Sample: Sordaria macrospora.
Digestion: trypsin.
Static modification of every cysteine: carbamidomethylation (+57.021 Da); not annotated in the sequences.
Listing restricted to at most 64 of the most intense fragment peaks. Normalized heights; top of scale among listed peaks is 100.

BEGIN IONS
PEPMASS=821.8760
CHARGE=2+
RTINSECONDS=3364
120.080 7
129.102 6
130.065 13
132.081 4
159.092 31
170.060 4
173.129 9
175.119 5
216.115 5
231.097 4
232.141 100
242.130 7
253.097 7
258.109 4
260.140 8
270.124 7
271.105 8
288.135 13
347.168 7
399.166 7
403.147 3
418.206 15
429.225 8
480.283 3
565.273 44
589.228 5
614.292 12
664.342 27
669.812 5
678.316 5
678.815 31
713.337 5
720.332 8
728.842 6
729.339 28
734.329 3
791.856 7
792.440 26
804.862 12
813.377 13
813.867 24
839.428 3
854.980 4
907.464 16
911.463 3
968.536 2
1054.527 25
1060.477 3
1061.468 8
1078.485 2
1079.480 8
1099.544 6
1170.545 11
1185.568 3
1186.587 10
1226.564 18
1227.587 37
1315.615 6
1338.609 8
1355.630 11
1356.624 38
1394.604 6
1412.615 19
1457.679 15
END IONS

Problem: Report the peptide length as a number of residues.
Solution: Residues: 14.

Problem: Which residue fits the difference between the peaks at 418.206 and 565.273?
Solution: The gap is 147.067, which matches phenylalanine (F), residue mass 147.068.

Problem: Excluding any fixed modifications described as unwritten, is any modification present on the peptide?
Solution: Modifications to report: none.

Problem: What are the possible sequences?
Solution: WTEGDFDKVFADGR [0.99]

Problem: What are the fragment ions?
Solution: 175.119 y(1), 232.141 y(2), 347.168 y(3), 418.206 y(4), 565.273 y(5), 664.342 y(6), 792.440 y(7), 907.464 y(8), 1054.527 y(9), 1355.630 y(12), 678.316 y(12)++, 728.842 y(13)++, 288.135 b(2), 589.228 b(5), 1078.485 b(9), 1338.609 y(12)-NH3, 720.332 y(13)-NH3++, 270.124 b(2)-H2O, 399.166 b(3)-H2O, 1060.477 b(9)-H2O, 1061.468 b(9)-NH3, 1394.604 b(12)-NH3, 260.140 a(2), 231.097 internal TE, 403.147 internal TEGD, 120.080 imm. F, 159.092 imm. W